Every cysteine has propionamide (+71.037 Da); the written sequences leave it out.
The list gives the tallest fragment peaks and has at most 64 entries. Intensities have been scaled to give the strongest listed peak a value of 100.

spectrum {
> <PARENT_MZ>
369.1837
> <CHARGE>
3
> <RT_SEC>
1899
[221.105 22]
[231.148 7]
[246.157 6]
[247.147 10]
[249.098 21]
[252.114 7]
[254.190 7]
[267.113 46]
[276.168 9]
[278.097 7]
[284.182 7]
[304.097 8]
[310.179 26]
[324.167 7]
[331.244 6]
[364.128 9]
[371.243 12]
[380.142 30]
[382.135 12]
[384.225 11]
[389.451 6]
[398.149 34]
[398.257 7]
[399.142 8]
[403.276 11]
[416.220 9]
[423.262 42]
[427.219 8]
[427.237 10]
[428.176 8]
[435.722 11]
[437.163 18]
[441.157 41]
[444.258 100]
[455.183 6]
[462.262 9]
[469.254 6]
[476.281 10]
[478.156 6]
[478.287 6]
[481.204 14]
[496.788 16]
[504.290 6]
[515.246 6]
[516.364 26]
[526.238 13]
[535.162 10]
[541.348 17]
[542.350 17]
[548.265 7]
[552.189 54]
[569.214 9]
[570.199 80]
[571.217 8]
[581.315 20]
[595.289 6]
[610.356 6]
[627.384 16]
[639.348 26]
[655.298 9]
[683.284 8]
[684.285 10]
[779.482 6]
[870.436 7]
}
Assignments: y2 +YK at 310.18 | y3 +L at 423.26 | b2 +EH at 267.11 | b3 +M at 398.15 | b5 +GD at 570.20 | b6 +I at 683.28 | b2-H2O at 249.10 | b3-H2O at 380.14 | b4-H2O at 437.16 | b5-H2O at 552.19 | int(MGD) at 304.10 | int(HMGD) at 441.16
Plausible peptides:
1) EHMGDILYK [99%]
Formula: C49H76N12O15S
Calculated mass: 1104.5274 Da
Mass error: +1.7 ppm
Explained intensity: 40%
Bonds covered: 5 of 8
From protein: V-type proton ATPase catalytic subunit A (ATP6V1A, P38606)
Organism: Homo sapiens
Order taken from the database: E1-H2, G4-D5, Y8-K9

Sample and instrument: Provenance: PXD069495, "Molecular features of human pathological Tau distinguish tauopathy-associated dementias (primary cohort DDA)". The sample was prepared from Homo sapiens. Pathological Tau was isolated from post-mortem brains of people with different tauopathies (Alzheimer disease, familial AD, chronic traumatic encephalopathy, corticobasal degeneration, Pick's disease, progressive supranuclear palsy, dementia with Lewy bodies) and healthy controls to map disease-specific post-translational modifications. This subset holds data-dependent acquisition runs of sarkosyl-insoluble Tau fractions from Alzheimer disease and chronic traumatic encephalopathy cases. Peptides were produced with trypsin as the protease. Mass spectrometer: timsTOF Pro.